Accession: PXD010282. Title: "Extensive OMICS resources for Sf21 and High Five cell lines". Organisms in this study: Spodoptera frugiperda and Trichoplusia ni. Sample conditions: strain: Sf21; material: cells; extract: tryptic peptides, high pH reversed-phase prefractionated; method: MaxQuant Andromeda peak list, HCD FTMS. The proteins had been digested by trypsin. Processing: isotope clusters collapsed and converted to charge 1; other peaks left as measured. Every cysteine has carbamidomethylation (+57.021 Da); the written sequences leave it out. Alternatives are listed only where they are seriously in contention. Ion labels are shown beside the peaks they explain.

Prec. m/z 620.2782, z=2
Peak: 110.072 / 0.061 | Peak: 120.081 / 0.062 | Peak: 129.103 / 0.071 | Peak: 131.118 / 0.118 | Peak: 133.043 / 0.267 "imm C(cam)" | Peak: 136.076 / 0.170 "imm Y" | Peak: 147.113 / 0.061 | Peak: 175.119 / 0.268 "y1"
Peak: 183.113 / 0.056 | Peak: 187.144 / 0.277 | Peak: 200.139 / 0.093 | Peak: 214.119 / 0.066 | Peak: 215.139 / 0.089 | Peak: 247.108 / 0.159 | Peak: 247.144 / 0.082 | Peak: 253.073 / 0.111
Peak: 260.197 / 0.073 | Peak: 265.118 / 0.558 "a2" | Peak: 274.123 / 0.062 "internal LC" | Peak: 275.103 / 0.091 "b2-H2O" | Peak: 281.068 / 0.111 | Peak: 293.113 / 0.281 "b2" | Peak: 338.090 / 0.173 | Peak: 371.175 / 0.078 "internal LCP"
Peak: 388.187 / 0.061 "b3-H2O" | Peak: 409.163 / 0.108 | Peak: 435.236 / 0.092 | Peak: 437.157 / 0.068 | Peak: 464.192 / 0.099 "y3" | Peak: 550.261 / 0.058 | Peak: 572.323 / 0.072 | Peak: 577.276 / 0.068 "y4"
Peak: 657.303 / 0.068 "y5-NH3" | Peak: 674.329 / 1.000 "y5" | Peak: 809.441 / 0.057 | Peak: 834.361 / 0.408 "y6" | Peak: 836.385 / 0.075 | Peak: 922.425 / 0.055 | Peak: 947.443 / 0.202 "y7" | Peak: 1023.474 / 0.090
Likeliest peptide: EYLCPLCER
Est. probability: 99%
Modified residues: only the fixed ones | Formula: C52H82N14O17S2 | Monoisotopic mass: 1238.5424 Da | Precursor mass error: -0.4 ppm | Cleavages seen: 6 of 8 | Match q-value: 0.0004 | Stretches of unproven order: E1-Y2, C7-E8